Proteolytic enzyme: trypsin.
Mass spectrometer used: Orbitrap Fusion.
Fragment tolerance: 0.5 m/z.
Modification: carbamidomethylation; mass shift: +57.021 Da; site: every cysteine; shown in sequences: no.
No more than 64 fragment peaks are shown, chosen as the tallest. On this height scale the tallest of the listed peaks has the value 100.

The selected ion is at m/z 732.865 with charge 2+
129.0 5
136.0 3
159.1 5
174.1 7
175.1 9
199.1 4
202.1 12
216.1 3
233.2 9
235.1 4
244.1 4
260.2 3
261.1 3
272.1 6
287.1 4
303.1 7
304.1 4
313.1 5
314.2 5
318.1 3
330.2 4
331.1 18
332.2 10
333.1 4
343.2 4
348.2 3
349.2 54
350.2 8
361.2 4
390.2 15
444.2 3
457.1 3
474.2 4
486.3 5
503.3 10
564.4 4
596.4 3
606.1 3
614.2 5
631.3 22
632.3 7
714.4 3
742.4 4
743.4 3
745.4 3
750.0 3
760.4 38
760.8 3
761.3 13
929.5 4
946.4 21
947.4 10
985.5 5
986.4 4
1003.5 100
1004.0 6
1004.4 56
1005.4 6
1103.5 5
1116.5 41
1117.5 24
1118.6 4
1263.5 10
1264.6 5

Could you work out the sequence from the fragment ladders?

The precursor, m/z 732.865 with charge state 2+, has neutral mass 1463.715 Da.

Here is the y series, read from the C-terminus and starting from water plus a proton (19.018):
y1 175.1: +156.1 = R
y2 303.1: +128.0 = K/Q
y3 390.2: +87.1 = S
y4 503.3: +113.1 = L/I
y5 631.3: +128.0 = K/Q
y6 760.4: +129.1 = E
y7 946.4: +186.0 = W
y8 1003.5: +57.1 = G
y9 1116.5: +113.0 = L/I
y10 1263.5: +147.0 = F
From: last y ion; to: whole peptide (MH+); difference: 201.2 = a gap that fits N + S (order open)

Stepping through the b ions from the N-terminus, beginning from a proton (1.007):
b2 202.1: +201.1 = a gap that fits N + S (order open)
b3 349.2: +147.1 = F

These singly charged ions give only part of the sequence: (201.1 Da)FLGWE(K/Q)LS(K/Q)R. I and L are not distinguished.

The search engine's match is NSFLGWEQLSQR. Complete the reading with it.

- NS: calculated 201.075, observed 201.1
Total: 1463.716 Da calculated, 1463.715 Da from the precursor.

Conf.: firm
Identified fragments: {"1003.5": "y8", "349.2": "b3", "1116.5": "y9", "760.4": "y6", "1117.5": "y9+i", "631.3": "y5", "946.4": "y7", "331.1": "b3-H2O", "390.2": "y3", "202.1": "b2", "1263.5": "y10", "503.3": "y4", "947.4": "y7+i", "175.1": "y1", "350.2": "b3+i", "174.1": "a2", "303.1": "y2", "1264.6": "y10+i", "985.5": "y8-H2O", "159.1": "imm W", "486.3": "y4-NH3", "614.2": "y5-NH3", "742.4": "y6-H2O", "929.5": "y7-NH3", "444.2": "b4-H2O"}